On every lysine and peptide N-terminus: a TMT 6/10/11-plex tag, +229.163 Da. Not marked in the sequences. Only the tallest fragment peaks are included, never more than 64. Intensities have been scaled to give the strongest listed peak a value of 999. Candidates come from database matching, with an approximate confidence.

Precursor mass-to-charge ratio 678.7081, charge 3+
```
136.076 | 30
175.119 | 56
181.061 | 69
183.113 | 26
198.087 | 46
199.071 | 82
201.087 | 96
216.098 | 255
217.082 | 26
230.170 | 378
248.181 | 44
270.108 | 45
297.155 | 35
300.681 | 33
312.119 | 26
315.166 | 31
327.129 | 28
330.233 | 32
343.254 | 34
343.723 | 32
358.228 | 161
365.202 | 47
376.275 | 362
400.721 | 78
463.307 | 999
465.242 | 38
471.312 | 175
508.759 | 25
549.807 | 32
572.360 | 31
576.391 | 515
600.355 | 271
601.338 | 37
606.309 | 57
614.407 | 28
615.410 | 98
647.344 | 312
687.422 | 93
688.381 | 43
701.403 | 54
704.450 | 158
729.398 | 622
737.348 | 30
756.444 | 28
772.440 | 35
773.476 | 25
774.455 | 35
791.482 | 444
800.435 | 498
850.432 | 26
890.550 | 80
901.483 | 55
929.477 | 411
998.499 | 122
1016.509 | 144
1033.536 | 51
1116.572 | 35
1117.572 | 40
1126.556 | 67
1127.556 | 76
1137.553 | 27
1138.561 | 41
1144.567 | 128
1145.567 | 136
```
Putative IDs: {"QLEEAESQVSQLSK": "very strong, 99%"}
Molecular formula: C81[13C]8H150N20[15N]2O31
Calculated monoisotopic mass: 2033.1046 Da
Mass error: -1.1 ppm
Intensity explained: 83%
Bonds covered: 13 of 13
Assignments: 198.087 is internal-SQ-H2O; 199.071 is internal-ES-H2O; 201.087 is internal-EA; 216.098 is internal-SQ; 217.082 is internal-ES; 230.170 is cleaved tag; 297.155 is internal-SQV-H2O; 315.166 is internal-SQV; 330.233 is a1; 343.723 is y4-H2O 2+; 358.228 is b1; 376.275 is y1; 463.307 is y2; 471.312 is b2; 572.360 is a3; 576.391 is y3; 600.355 is b3; 687.422 is y4-NH3; 701.403 is a4; 704.450 is y4; 729.398 is b4; 772.440 is a5; 773.476 is y5-H2O; 774.455 is y5-NH3; 791.482 is y5; 800.435 is b5; 890.550 is y6; 901.483 is a6; 929.477 is b6; 998.499 is b7-H2O; 1016.509 is b7; 1116.572 is a8; 1117.572 is a8 M+1; 1126.556 is b8-H2O; 1127.556 is b8-H2O M+1; 1144.567 is b8; 1145.567 is b8 M+1

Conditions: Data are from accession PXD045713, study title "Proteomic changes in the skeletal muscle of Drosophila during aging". The sample was sourced from Drosophila melanogaster. Sample conditions: run type: fraction series; strain: w1118; material: thorax (skeletal muscle), male; mixed conditions: age 1 week and 8 weeks; fraction: 7. enzyme=trypsin. Instrument and fragmentation method: Orbitrap Fusion, HCD.